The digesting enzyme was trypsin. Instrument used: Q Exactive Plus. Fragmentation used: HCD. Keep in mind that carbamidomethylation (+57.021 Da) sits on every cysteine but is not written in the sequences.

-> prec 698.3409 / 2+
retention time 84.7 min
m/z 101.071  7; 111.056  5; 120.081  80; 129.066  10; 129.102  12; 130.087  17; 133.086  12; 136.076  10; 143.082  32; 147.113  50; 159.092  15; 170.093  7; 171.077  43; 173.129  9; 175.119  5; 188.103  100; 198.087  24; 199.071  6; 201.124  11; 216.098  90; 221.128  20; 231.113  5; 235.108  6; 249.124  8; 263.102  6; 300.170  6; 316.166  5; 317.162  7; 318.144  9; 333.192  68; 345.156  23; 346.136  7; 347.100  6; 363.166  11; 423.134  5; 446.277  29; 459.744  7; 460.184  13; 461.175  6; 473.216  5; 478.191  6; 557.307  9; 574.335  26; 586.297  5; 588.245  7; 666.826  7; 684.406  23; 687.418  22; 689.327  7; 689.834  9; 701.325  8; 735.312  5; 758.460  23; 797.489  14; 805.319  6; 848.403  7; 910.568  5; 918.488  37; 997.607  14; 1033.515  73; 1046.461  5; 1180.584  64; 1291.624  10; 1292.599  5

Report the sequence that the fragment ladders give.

Since the precursor at m/z 698.3409 has charge 2+, its neutral mass is 1394.667 Da.

The y series is read from the C-terminus and starts from water plus a proton (19.018):
y1 147.113: +128.095 = K
y2 333.192: +186.079 = W
y3 446.277: +113.085 = L/I
y4 574.335: +128.058 = Q
y5 687.418: +113.083 = L/I
y6 758.460: +71.042 = A
y7 918.488: +160.028 = C(+57.02)
y8 1033.515: +115.027 = D
y9 1180.584: +147.069 = F
Difference between MH+ and the last y ion: 215.09 = perhaps N + T, or Q + S (order unknown)

Here is the b series, read from the N-terminus and starting from a proton (1.007):
b2 216.098: +215.091 = perhaps N + T, or Q + S (order unknown)
b3 363.166: +147.068 = F
b4 478.191: +115.025 = D

What the steps support is <215.091>FDCALQLWK; they leave the rest open. Read L as L or I.

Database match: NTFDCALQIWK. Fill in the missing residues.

- NT: calculated 215.091, observed 215.091
Calculated mass 1394.665 Da; observed 1394.667 Da.

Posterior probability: 99%
Peak annotations:
147.113  y1
333.192  y2
446.277  y3
574.335  y4
687.418  y5
758.460  y6
918.488  y7
459.744  y7^2
1033.515  y8
1180.584  y9
216.098  b2
363.166  b3
478.191  b4
129.102  y1-18
130.087  y1-17
316.166  y2-17
557.307  y4-17
198.087  b2-18
199.071  b2-17
345.156  b3-18
460.184  b4-18
805.319  b7-17
1046.461  b9-17
188.103  a2
689.834  p-17^2
221.128  int. TF-28
231.113  int. TF-18
235.108  int. FD-28
249.124  int. TF
263.102  int. FD
300.170  int. IW
347.100  int. DCA
423.134  int. FDC
473.216  int. CALQ
101.071  Q immonium
120.081  F immonium
159.092  W immonium
Probably mixed in: VTAQSIIPGILER [z=2] - y1 175.119, b2 201.124, y6 684.406, y7 797.489, y8 910.568, y9 997.607